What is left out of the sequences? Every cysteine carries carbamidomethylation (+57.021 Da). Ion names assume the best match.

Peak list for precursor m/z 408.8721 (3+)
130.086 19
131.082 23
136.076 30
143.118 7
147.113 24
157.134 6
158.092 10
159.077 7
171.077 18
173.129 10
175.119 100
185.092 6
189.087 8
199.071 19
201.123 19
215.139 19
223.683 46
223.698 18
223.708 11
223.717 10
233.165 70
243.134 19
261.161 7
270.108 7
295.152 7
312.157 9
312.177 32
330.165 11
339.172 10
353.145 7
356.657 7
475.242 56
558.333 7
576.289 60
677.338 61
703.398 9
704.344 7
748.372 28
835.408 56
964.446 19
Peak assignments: 175.119 is y1 | 233.165 is a2 | 677.338 is y5 | 576.289 is y4 | 475.242 is y3 | 835.408 is y7 | 312.177 is y2 | 136.076 is imm Y | 748.372 is y6 | 131.082 is internal SA-CO | 964.446 is y8 | 215.139 is internal LE-CO | 243.134 is internal LE | 330.165 is y5-H2O++ | 339.172 is y5++ | 158.092 is y1-NH3 | 261.161 is b2 | 159.077 is internal SA | 295.152 is y2-NH3
Top candidate: FLESATTYHR
Certainty: confident, 99%
PTMs: none
Formula: C55H81N15O17
Precursor mass error: +0.8 ppm
Cleavages seen: 8 of 9
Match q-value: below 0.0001
Residues whose order the peaks leave open: F1-L2

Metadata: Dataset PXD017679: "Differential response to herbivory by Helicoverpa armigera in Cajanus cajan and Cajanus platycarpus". Sample: Cajanus cajan. Sample conditions: material: leaf. Digestion: trypsin. For these measurements the instrument was Q Exactive HF.